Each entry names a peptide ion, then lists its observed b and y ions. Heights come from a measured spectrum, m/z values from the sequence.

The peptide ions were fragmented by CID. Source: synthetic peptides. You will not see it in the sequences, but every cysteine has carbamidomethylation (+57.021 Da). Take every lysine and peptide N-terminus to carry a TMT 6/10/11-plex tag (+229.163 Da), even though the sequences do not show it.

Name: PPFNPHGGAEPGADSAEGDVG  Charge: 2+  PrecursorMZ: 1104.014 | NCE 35
571.3442 3 b3
617.3143 6 b10++
634.2679 2 y7
665.8407 1 b11++
685.3871 28 b4
694.3514 3 b12++
729.8700 5 b13++
782.4398 7 b5
787.3835 27 b14++
830.8995 7 b15++
866.4180 9 b16++
892.3795 2 y19++
919.4988 28 b6
930.9393 34 b17++
959.4501 8 b18++
974.4061 47 y11
976.5202 11 b7
1016.9636 100 b19++
1033.5416 8 b8
1066.4978 36 b20++
1104.5787 3 b9
1231.5073 1 y14
1233.6213 94 b10
1288.5288 7 y15
1330.6742 2 b11
1387.6956 2 b12
1425.5876 2 y16
1458.7328 5 b13
1522.6405 8 y17
1573.7596 10 b14

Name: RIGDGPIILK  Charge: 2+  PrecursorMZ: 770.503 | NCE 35
376.2757 9 y1
386.2713 2 b1
489.3598 7 y2
499.3554 1 b2
526.3267 1 b8++
582.8687 1 b9++
602.4438 4 y3
671.4038 100 b4
715.5280 1 y4
728.4252 3 b5
812.5807 2 y5
869.6022 94 y6
938.5621 1 b7
1041.6505 2 y8
1051.6461 3 b8
1154.7346 3 y9
1164.7302 4 b9

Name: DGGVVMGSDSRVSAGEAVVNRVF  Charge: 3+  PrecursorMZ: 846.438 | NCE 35
345.1971 6 b1
402.2186 1 b2
459.2401 4 b3
535.2987 2 y4
558.3085 11 b4
634.3671 4 y5
645.8191 4 b11++
657.3769 15 b5
695.3533 2 b12++
702.3913 1 y13++
733.4355 4 y6
738.8693 4 b13++
745.9073 100 y14++
774.3879 2 b14++
788.4174 10 b6
802.8986 2 b15++
803.4208 3 y15++
804.4727 15 y7
867.4199 18 b16++
875.4476 4 y17++
902.9385 11 b17++
932.4709 3 b8
933.5153 3 y8
940.9678 5 y18++
952.4727 17 b18++
990.5367 13 y9
1002.0069 6 b19++
1040.0363 2 y20++
1047.4978 66 b9
1059.0283 3 b20++
1061.5739 4 y10
1068.5470 4 y21++
1097.0576 25 y22++
1134.5299 2 b10
1148.6058 8 y11
1247.6743 6 y12

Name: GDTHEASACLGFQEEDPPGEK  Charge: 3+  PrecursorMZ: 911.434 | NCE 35
330.1999 1 y4++
376.2757 6 y1
378.7263 16 y5++
385.1875 1 b5++
402.2186 5 b2
420.7061 2 b6++
464.2221 1 b7++
499.7407 1 b8++
505.3183 2 y2
562.3398 5 y3
640.3252 3 b4
659.3926 12 y4
664.8088 9 b11++
702.8459 1 y10++
756.4453 100 y5
769.3678 3 b5
787.8986 1 y12++
802.3723 12 b13++
840.4049 5 b6
866.8936 12 b14++
867.9139 16 y13++
871.4723 10 y6
903.4325 3 y14++
927.4370 2 b7
982.4671 2 y16++
988.9283 65 b16++
998.4741 5 b8
1000.5148 7 y7
1114.4918 1 b19++
1129.5575 8 y8
1158.5048 3 b9
1166.0416 2 y19++
1179.0131 1 b20++
1257.6160 3 y9
1271.5887 5 b10
1328.6102 2 b11
1404.6844 1 y10
1461.7059 3 y11
1475.6786 3 b12
1976.8494 6 b16

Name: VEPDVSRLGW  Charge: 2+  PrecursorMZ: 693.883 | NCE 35
262.1186 3 y2
329.2386 17 b1
458.2812 47 b2
506.7849 19 b7++
531.3038 6 y4
555.3340 3 b3
563.3269 5 b8++
591.8376 12 b9++
618.3358 4 y5
670.3609 91 b4
717.4042 100 y6
769.4293 12 b5
832.4312 3 y7
856.4614 4 b6
929.4839 74 y8
1058.5265 24 y9

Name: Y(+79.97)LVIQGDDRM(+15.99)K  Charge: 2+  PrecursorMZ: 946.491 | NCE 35
376.2757 11 y1
473.1999 13 b1
483.7474 1 y6++
523.3112 5 y2
547.7767 1 y7++
586.2839 15 b2
604.3188 2 y8++
653.8530 4 y9++
679.4122 57 y3
685.3524 38 b3
710.3950 3 y10++
758.8571 71 b10++
794.4392 65 y4
798.4364 39 b4
909.4661 5 y5
926.4950 28 b5
966.4876 18 y6
983.5165 5 b6
1094.5461 12 y7
1098.5433 100 b7
1207.6302 16 y8
1213.5703 67 b8
1306.6986 6 y9
1369.6715 5 b9
1419.7827 7 y10
1516.7068 5 b10

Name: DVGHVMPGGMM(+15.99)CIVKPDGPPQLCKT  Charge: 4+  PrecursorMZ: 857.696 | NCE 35
319.6766 22 b4++
345.1971 13 b1
369.2108 25 b5++
434.7310 19 b6++
439.7520 2 y5++
444.2656 6 b2
477.3234 5 y2
483.2574 2 b7++
488.2784 1 y6++
501.2870 14 b3
511.7682 4 b8++
536.8047 13 y7++
540.2789 7 b9++
565.3155 3 y8++
566.9919 1 y11+++
600.0148 2 y12+++
605.7991 11 b10++
637.3541 19 y3
638.3459 44 b4
671.3553 18 y10++
679.3168 15 b11++
691.0530 5 y14+++
696.3607 26 b15+++
728.7116 3 b16+++
737.4144 63 b5
740.0648 6 y15+++
750.4381 15 y4
759.3322 17 b12++
767.0539 58 b17+++
783.7449 8 y16+++
786.0610 11 b18+++
802.7521 6 y17+++
815.8742 26 b13++
818.4120 12 b19+++
821.7593 13 y18+++
849.9843 3 y11++
865.4084 4 b14++
868.4548 100 b6
878.4967 3 y5
893.4491 6 b21+++
897.7903 38 y20+++
899.5185 60 y12++
931.1438 9 b22+++
956.0605 22 y13++
965.5076 2 b7
975.5494 20 y6
976.4995 9 y22+++
984.4873 6 b23+++
995.5066 2 y23+++
1022.5291 2 b8
1028.5294 4 y24+++
1036.0758 35 y14++
1044.0374 26 b15++
1072.6022 9 y7
1079.5505 5 b9
1092.5637 4 b16++
1103.5732 4 b24+++
1109.5935 21 y15++
1129.6237 87 y8
1150.0773 9 b17++
1175.1138 6 y16++
1178.5879 11 b18++
1203.6245 11 y17++
1210.5911 4 b10
1227.1144 1 b19++
1232.1353 9 y18++
1244.6506 7 y9
1275.6407 1 b20++
1280.6616 66 y19++
1341.7034 50 y10
1346.1819 6 y20++

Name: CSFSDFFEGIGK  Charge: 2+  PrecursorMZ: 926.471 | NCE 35
376.2757 44 y1
390.2009 5 b1
433.2972 30 y2
440.2605 2 y6++
477.2329 8 b2
546.3813 10 y3
571.3082 2 y8++
603.4027 41 y4
624.3013 9 b3
688.3584 3 y10++
711.3333 9 b4
732.4453 7 y5
826.3603 100 b5
879.5137 31 y6
973.4287 16 b6
1026.5822 63 y7
1120.4971 11 b7
1141.6091 7 y8
1228.6411 18 y9
1249.5397 29 b8
1306.5612 9 b9
1375.7096 9 y10
1419.6453 12 b10
1462.7416 16 y11
1476.6666 14 b11

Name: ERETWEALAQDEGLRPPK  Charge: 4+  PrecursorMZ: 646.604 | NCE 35
285.6943 3 y3++
322.6819 2 b3++
359.2128 2 b1
363.7448 2 y4++
373.2057 2 b4++
376.2757 13 y1
423.5768 1 y9+++
447.2559 1 y10+++
448.7976 35 y6++
466.2454 2 b5++
473.3285 6 y2
508.6296 1 y12+++
513.3189 74 y7++
515.3139 5 b2
530.7667 15 b6++
551.6438 3 y13+++
566.2852 12 b7++
570.3813 22 y3
613.6702 10 y14+++
622.8273 12 b8++
634.8616 12 y9++
658.3458 7 b9++
670.3802 18 y10++
672.0112 23 b15+++
690.3670 1 y16+++
704.3621 3 b16+++
722.3751 8 b10++
726.4824 8 y4
736.7131 4 b17+++
742.4007 3 y17+++
745.4042 2 b4
762.4408 15 y12++
779.8886 100 b11++
826.9621 5 y13++
844.4099 17 b12++
872.9206 3 b13++
920.0018 3 y14++
929.4626 2 b14++
970.5256 1 y15++
1007.5132 1 b15++
1060.5261 2 b6
1131.5632 2 b7
1315.6843 1 b9

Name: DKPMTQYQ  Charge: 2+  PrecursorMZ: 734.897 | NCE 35
310.1397 4 y2
345.1971 25 b1
465.7778 7 b4++
516.3016 9 b5++
580.3309 82 b6++
661.8625 100 b7++
670.2865 12 y5
702.4550 24 b2
767.3392 7 y6
930.5483 7 b4
1031.5959 6 b5
1124.5972 23 y7
1159.6545 8 b6
1322.7179 5 b7